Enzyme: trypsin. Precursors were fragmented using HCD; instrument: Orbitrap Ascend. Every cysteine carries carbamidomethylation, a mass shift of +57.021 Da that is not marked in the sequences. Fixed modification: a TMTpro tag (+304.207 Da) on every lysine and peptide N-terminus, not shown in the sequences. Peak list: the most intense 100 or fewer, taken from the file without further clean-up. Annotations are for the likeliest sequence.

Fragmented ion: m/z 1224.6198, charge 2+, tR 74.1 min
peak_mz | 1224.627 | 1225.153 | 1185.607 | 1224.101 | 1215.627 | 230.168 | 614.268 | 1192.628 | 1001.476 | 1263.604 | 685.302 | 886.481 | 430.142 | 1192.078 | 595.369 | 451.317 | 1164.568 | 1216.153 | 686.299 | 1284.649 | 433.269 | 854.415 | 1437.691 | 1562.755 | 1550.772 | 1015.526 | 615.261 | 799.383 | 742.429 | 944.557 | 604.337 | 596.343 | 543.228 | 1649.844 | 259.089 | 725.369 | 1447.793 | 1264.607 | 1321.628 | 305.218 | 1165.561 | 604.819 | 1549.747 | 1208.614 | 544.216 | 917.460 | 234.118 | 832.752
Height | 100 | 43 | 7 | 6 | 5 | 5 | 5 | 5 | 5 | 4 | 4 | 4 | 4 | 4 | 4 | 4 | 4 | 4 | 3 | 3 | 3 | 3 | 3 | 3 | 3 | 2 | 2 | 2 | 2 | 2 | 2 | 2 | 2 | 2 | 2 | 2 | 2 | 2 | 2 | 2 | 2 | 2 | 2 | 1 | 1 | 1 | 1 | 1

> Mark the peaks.
m/z 433.269: b1
m/z 451.317: y1
m/z 595.369: y3
m/z 596.343: b2
m/z 725.369: b3
m/z 742.429: y4
m/z 854.415: b4
m/z 886.481: y6
m/z 1001.476: b5
m/z 1015.526: y7
m/z 1164.568: b6
m/z 1215.627: precursor-18^2+
m/z 1224.627: precursor^2+
m/z 1263.604: b7
m/z 1264.607: b7 isotope
m/z 1447.793: y11
m/z 1562.755: b10

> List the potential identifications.
QYEEFYVGLEGSFGSK (confident, 99%)

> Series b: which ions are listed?
b1, b2, b3, b4, b5, b6, b7 and b10.

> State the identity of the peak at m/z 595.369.
The peak at m/z 595.369 is y3: the last 3 residues (GSK), charge 1+.